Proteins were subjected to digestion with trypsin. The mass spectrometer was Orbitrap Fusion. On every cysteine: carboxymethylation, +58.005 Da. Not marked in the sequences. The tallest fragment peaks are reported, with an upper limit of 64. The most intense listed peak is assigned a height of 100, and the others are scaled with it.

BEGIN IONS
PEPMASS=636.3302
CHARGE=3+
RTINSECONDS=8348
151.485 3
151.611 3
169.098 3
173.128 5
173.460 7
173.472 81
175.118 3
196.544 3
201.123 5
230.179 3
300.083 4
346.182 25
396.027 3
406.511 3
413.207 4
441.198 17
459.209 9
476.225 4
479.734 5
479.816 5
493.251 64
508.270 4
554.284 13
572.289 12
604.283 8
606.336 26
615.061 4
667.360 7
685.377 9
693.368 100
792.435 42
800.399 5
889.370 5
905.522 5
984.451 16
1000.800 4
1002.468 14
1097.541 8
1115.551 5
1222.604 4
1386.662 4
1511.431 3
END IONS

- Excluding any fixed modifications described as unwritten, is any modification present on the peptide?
  No, none to report.

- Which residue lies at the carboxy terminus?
  R = arginine.

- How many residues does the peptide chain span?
  17 residues in total.

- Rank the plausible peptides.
  ETDLLLDDSLVSLFGNR, 99%

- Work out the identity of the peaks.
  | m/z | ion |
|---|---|
| 175.118 | y1 |
| 346.182 | y3 |
| 493.251 | y4 |
| 606.336 | y5 |
| 693.368 | y6 |
| 792.435 | y7 |
| 905.522 | y8 |
| 1222.604 | y11 |
| 459.209 | b4 |
| 572.289 | b5 |
| 685.377 | b6 |
| 800.399 | b7 |
| 1002.468 | b9 |
| 1115.551 | b10 |
| 476.225 | y4-NH3 |
| 441.198 | b4-H2O |
| 667.360 | b6-H2O |
| 984.451 | b9-H2O |
| 1097.541 | b10-H2O |
| 173.128 | internal SL-CO |
| 201.123 | internal SL |

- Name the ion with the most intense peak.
  The annotation at m/z 693.368 is y6, which stands for the last 6 residues (SLFGNR), charge 1+.